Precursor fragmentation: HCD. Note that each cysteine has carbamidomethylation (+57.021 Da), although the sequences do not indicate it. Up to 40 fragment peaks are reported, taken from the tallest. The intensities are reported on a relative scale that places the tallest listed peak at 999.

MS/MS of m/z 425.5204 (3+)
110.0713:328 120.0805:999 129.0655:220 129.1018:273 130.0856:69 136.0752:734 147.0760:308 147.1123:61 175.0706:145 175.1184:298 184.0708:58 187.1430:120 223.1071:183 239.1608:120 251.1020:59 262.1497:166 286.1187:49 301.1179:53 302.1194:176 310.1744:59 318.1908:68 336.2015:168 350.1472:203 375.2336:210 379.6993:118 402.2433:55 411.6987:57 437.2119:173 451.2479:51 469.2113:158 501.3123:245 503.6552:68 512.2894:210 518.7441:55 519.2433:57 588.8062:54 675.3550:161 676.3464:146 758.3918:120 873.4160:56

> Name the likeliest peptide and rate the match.
SSYDM(ox)YHLSR
Confidence: firm, 99%

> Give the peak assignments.
110.0713 = H immonium; 136.0752 = Y immonium; 147.0760 = a2; 175.0706 = b2; 175.1184 = y1; 223.1071 = int SY-CO; 251.1020 = int SY; 262.1497 = y2; 375.2336 = y3; 379.6993 = y6-CH4SO 2+; 411.6987 = y6 2+; 437.2119 = y7-CH4SO 2+; 469.2113 = y7 2+; 512.2894 = y4; 675.3550 = y5; 758.3918 = y6-CH4SO; 873.4160 = y7-CH4SO